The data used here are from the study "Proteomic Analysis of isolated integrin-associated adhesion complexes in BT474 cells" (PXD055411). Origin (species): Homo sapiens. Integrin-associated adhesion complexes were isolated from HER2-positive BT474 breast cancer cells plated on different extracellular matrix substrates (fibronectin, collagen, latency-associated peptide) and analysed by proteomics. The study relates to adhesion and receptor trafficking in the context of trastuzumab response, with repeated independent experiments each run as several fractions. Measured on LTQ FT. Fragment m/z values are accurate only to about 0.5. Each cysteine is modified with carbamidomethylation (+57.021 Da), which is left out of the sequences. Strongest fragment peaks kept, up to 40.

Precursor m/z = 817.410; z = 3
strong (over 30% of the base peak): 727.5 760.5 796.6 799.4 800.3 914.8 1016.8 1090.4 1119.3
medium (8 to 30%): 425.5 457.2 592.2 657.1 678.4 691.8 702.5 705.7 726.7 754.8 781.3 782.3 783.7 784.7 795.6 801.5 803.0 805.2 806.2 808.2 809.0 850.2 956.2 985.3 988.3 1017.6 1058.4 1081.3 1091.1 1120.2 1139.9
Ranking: no reliable match